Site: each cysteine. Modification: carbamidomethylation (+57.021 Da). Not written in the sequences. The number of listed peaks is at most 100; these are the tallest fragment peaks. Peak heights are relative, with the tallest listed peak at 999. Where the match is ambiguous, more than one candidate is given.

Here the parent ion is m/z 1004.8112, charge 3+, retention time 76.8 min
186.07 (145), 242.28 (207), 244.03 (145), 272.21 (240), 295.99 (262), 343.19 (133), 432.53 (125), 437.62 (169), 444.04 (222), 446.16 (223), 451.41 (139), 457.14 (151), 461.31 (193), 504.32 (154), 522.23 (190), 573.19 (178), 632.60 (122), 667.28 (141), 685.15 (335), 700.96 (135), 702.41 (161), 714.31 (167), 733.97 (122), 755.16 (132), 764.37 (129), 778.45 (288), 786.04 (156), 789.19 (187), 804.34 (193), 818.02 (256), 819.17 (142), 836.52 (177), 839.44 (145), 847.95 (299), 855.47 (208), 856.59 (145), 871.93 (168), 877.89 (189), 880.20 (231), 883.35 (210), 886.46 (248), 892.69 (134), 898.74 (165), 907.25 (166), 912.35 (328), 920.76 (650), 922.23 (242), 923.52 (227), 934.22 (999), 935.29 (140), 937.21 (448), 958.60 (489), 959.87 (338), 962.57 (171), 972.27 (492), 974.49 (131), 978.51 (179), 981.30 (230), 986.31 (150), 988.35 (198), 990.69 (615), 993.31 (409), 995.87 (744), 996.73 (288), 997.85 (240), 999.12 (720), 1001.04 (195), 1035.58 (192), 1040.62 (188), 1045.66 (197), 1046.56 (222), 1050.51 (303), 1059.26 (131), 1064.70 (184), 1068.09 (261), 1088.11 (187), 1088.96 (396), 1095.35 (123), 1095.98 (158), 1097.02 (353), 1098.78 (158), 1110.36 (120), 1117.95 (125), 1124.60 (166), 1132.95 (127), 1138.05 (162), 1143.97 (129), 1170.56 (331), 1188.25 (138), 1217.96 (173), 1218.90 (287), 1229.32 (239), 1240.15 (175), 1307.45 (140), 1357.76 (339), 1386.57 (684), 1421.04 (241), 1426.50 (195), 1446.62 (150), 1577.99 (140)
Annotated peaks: b(2) = 242.28, y(2) = 272.21, b(7)-NH3 = 804.34, y(15)²⁺ = 818.02, y(23)³⁺ = 871.93, y(7) = 886.46, y(17)²⁺ = 934.22, y(18)²⁺ = 990.69, precursor-H2O³⁺ = 999.12, y(20)²⁺ = 1097.02, y(21)²⁺ = 1170.56, y(23)²⁺ = 1307.45, y(24)²⁺ = 1357.76, y(25)²⁺ = 1386.57
Sequence: LQGTNCFLVLMTGSEGAM[Oxidation]AEERTEVPR
Chance of being right: 80%
Other candidates: LQGTNCFLVLM[Oxidation]TGSEGAMAEERTEVPR (prob. 5%)

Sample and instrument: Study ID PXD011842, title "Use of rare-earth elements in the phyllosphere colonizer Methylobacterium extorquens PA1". The sample analysed here came from Methylorubrum extorquens PA1. Sample details: strain: PA1; material: bacterial cells; setting: in planta (Arabidopsis thaliana phyllosphere). Proteins were cut into peptides with trypsin. MS instrument: Orbitrap Fusion | fragmentation: HCD. Fragment m/z values are accurate only to about 0.5.